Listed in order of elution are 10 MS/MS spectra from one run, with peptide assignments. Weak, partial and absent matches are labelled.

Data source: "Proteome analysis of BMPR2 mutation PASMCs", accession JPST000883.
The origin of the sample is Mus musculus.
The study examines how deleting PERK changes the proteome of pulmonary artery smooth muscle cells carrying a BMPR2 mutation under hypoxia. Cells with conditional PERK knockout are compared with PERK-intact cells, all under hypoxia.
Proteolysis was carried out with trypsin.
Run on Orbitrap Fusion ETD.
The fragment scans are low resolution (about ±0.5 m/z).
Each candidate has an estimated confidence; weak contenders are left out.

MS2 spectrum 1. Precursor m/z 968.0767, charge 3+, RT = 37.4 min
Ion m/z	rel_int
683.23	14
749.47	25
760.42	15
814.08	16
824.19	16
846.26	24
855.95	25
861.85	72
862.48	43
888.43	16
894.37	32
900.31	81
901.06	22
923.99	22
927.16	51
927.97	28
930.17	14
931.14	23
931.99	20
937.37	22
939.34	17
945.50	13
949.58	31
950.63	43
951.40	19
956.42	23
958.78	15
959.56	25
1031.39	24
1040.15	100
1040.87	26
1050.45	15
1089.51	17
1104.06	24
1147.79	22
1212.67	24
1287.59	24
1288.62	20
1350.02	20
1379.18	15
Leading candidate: GFN[+0.9840]C[+57.0215]ESKPEPEETC[+57.0215]FDKYTGNTYK
Probability: 0.70
Assignments: 1040.15 [y17²⁺], 900.31 [y22³⁺], 861.85 [y21³⁺], 927.16 [y15²⁺], 749.47 [y12²⁺], 846.26 [y7], 1104.06 [y18²⁺], 1147.79 [y19²⁺], 1350.02 [y22²⁺], 1089.51 [y9], 824.19 [b7], 814.08 [y13²⁺], 1050.45 [b9], 683.23 [y6]

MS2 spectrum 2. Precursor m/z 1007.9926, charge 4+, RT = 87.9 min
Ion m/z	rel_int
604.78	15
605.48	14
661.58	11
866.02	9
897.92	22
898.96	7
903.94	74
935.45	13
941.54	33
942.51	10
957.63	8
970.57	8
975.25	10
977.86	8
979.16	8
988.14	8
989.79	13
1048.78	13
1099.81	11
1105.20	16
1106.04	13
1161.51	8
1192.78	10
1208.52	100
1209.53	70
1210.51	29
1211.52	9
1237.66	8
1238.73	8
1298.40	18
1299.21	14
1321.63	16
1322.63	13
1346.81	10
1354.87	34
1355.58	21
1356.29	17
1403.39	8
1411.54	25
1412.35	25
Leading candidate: AYSGSQIDILIDQGKDDEFLSNGQLLPDNFIAACTEK
Probability: 0.60
Assignments: 1208.52 [y11], 1209.53 [y11 13C], 1354.87 [b25²⁺], 1411.54 [b26²⁺], 1298.40 [b24²⁺], 1321.63 [y12], 1105.20 [b20²⁺], 604.78 [y11²⁺], 935.45 [b9], 1322.63 [y12 13C], 1048.78 [b19²⁺], 661.58 [y12²⁺], 975.25 [b18²⁺], 1161.51 [b11]

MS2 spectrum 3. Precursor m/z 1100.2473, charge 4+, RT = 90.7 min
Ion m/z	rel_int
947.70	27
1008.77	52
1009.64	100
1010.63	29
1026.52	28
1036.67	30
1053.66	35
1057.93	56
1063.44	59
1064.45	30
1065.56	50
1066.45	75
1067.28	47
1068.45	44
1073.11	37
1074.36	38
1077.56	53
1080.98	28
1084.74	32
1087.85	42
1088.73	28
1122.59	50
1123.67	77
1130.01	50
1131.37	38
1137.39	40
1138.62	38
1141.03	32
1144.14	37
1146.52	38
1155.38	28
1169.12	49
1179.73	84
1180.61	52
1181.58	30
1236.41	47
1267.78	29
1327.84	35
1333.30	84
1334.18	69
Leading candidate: ATEVPVSWDSFNNGDC[+57.0215]FILDLGNNIYQWC[+57.0215]GSGSNKFER at M+1
Probability: 0.55
Next best: ATEVPVSWDSFNN[+0.9840]GDC[+57.0215]FILDLGNNIYQWC[+57.0215]GSGSNKFER (prob. 0.20)
Assignments (top candidate): 1179.73 [y20²⁺], 1236.41 [y21²⁺], 1267.78 [b23-H2O²⁺ or y32³⁺]

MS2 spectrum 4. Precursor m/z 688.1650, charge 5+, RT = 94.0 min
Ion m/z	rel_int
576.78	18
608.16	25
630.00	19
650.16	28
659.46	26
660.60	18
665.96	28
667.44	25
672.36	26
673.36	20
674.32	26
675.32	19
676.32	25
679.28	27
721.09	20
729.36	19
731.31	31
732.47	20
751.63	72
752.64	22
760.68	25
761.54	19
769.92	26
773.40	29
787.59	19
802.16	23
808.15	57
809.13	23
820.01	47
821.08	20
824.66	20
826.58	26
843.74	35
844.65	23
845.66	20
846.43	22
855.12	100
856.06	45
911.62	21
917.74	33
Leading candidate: ILQDYKSLQDIIAILGMDELSEEDKLTVSR at M+1
Probability: 0.60
Assignments: 855.12 [y15²⁺], 751.63 [b13²⁺], 808.15 [b14²⁺], 911.62 [y16²⁺]

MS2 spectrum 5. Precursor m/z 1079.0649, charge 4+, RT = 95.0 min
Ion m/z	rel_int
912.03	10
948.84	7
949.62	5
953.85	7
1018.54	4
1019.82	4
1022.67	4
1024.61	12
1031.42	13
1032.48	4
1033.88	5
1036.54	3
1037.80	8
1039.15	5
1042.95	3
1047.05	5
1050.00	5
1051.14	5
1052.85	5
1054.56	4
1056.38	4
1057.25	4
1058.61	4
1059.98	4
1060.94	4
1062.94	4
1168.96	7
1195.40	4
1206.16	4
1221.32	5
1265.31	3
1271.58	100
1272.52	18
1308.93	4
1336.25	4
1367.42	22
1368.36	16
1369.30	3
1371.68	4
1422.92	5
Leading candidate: ISTSLPVLDLIDAIQPGSINYDLLKTEN[+0.9840]LDDEEKLNNAK
Probability: 0.10
Next best: ISTSLPVLDLIDAIQPGSINYDLLKTENLDDEEKLN[+0.9840]NAK (prob. 0.10); ISTSLPVLDLIDAIQPGSINYDLLKTENLDDEEKLNN[+0.9840]AK (prob. 0.10); ISTSLPVLDLIDAIQPGSIN[+0.9840]YDLLKTENLDDEEKLNNAK (prob. 0.05)
Localization is not certain.
Assignments (top candidate): 1271.58 [y34³⁺], 1367.42 [y24²⁺], 1024.61 [b20²⁺]

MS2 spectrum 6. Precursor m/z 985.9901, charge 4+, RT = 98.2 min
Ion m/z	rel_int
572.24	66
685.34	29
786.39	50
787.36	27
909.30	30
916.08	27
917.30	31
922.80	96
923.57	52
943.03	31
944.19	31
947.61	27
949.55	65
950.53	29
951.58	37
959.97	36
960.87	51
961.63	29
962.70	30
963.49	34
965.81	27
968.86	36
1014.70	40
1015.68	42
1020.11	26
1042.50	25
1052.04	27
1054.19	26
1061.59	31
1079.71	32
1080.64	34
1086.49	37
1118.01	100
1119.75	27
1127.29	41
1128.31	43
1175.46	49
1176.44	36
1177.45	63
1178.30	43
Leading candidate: QWIVFDGDVDPEWVENLNSVLDDNKLLTLPNGER at M+1
Probability: 0.35
Next best: QWIVFDGDVDPEWVEN[+0.9840]LNSVLDDNKLLTLPNGER (prob. 0.30); Q[+0.9840]WIVFDGDVDPEWVENLNSVLDDNKLLTLPNGER (prob. 0.10)
Assignments (top candidate): 572.24 [y5], 949.55 [y17²⁺], 1177.45 [y21²⁺], 786.39 [y7], 1175.46 [b10], 1176.44 [b10 13C], 685.34 [y6], 787.36 [y7 13C], 1054.19 [y19-H2O²⁺], 1042.50 [b9-H2O]

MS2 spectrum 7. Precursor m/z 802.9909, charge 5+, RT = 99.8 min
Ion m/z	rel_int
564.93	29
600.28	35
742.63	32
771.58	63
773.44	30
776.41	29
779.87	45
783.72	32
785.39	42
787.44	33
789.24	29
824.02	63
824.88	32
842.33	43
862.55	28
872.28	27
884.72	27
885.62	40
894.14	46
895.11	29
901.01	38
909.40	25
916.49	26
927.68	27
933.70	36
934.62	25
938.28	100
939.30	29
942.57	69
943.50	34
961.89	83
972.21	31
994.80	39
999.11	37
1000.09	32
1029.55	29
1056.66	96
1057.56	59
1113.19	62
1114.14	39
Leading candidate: AAIC[+57.0215]SGKVEIVAINDPFIDLNYMVYMFQYDSTHGK at M+1
Probability: 0.90
Intensity explained: 34%
Order not fixed by the main ion series: A1-V8, I13-D15, P16-F17, D19-K35
Assignments: 1056.66 [y17²⁺], 824.02 [y20³⁺], 771.58 [b15²⁺], 1113.19 [y18²⁺], 994.80 [y25³⁺], 600.28 [b12²⁺], 787.44 [b8], 742.63 [y18³⁺], 789.24 [y7-H2O], 1029.55 [b10], 564.93 [b11²⁺], 884.72 [b17-H2O²⁺], 916.49 [b9]

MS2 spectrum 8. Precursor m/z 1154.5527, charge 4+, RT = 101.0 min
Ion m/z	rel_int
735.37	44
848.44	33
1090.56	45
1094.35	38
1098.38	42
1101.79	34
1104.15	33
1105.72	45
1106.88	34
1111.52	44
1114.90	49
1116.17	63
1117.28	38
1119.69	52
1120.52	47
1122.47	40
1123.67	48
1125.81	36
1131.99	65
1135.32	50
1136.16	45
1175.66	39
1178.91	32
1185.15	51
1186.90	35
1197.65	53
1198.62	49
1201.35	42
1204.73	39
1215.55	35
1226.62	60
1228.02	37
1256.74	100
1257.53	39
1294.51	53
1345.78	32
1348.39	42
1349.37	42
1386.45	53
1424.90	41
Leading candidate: ENDDVVSEDLVQQDVQDLYEAGELKWGTDEAQFIYILGNR at M+1
Probability: 0.60
Assignments: 1123.67 [y9], 735.37 [y6], 1204.73 [y31³⁺], 1215.55 [b11], 848.44 [y7]

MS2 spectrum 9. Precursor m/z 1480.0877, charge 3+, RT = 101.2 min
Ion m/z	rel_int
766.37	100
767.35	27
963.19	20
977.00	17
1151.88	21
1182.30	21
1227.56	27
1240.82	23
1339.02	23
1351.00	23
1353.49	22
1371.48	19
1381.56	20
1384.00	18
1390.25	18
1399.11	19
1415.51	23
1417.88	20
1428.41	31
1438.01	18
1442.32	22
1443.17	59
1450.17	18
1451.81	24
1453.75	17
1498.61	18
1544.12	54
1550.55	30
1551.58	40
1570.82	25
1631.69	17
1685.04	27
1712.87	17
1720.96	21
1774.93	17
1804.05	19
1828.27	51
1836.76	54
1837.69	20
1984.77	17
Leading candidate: THLYTLILNPDNSFEILVDQSVVNSGNLLNDMTPPVNPSR at M+1
Probability: 0.40
Next best: THLYTLILNPDNSFEILVDQSVVNSGN[+0.9840]LLNDMTPPVNPSR (prob. 0.05)
Assignments (top candidate): 766.37 [y7], 1836.76 [b33²⁺], 767.35 [y7 13C], 1227.56 [y11], 1685.04 [y31²⁺], 963.19 [y18²⁺], 1453.75 [y13]

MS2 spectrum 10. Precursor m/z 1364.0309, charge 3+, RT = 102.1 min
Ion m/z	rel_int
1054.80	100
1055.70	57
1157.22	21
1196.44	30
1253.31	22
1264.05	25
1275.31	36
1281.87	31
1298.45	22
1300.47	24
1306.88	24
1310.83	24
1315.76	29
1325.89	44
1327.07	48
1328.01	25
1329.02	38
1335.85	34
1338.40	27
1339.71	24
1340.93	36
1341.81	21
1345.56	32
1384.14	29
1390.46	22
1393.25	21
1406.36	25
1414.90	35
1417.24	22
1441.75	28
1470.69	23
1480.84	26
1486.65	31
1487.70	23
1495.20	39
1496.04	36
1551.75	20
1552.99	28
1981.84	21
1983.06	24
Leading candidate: LQIAAC[+57.0215]SNQDPLQ[+0.9840]GTTGLIPLLGIDVWEHAYYLQYK
Probability: 0.20
Next best: LQIAAC[+57.0215]SNQDPLQGTTGLIPLLGIDVWEHAYYLQYK at M+1 (prob. 0.15); LQIAAC[+57.0215]SNQDPLQGTTGLIPLLGIDVWEHAYYLQ[+0.9840]YK (prob. 0.15)
Assignments (top candidate): 1054.80 [y17²⁺], 1325.89 [y23²⁺], 1495.20 [y26²⁺], 1345.56 [b26²⁺], 1196.44 [y20²⁺], 1552.99 [y27²⁺], 1390.46 [y24²⁺]